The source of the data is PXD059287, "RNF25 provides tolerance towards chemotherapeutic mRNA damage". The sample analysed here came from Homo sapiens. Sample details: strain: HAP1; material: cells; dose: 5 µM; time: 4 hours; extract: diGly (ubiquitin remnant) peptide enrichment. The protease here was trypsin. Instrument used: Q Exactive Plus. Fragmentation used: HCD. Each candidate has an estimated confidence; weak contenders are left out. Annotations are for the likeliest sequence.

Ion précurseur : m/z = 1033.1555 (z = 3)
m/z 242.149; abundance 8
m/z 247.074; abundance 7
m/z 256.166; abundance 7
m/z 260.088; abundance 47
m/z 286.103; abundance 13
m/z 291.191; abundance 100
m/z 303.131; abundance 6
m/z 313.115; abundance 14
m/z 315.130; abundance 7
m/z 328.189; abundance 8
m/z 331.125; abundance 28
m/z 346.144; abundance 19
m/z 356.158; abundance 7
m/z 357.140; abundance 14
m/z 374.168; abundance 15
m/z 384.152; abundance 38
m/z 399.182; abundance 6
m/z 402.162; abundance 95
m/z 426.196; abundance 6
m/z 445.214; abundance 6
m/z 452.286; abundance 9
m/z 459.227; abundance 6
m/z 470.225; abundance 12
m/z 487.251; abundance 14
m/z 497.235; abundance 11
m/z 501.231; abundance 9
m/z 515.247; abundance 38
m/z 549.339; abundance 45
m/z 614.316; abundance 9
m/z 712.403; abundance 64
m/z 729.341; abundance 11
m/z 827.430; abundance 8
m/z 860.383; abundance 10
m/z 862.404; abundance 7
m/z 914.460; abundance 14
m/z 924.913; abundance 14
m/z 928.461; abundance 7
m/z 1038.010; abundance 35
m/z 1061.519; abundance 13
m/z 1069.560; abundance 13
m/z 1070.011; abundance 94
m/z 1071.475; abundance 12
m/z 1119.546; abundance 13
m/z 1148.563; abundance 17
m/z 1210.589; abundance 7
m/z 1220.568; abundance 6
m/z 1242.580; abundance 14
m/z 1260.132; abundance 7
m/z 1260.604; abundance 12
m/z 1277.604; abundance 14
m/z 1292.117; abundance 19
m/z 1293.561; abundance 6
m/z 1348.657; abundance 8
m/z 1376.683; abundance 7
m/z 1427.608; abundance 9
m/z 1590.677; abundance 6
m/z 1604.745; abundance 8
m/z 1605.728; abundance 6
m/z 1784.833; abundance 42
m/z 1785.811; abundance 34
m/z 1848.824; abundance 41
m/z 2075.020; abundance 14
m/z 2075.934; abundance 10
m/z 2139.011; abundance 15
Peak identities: y2 = 242.149 | internal DM = 247.074 | internal AAI = 256.166 | b3 = 260.088 | internal PGK[+8.0142] = 291.191 | a4 = 303.131 | b4-18 = 313.115 | internal GDAA = 315.130 | internal IVD = 328.189 | b4 = 331.125 | internal VDM = 346.144 | a5 = 374.168 | b5-18 = 384.152 | b5 = 402.162 | internal VDMV = 445.214 | y4 = 452.286 | internal IVDM = 459.227 | a6 = 487.251 | b6-18 = 497.235 | b6 = 515.247 | y5 = 549.339 | b7 = 614.316 | y6 = 712.403 | b8 = 729.341 | y7 = 827.430 | b9 = 860.383 | y8 = 914.460 | y15(2+) = 924.913 | y18-64(2+) = 1038.010 | y18(2+) = 1070.011 | y19(2+) = 1119.546 | y10 = 1148.563 | y21(2+) = 1242.580 | y11 = 1277.604 | y22(2+) = 1292.117 | y23(2+) = 1348.657 | y12 = 1376.683 | y13 = 1604.745 | y15-64 = 1784.833 | y15 = 1848.824 | y18 = 2139.011
Matches:
1) SGDAAIVDMVPGK[+8.0142]PM[+15.9949]C[+125.0477]VESFSDYPPLGR[+10.0083] [0.90]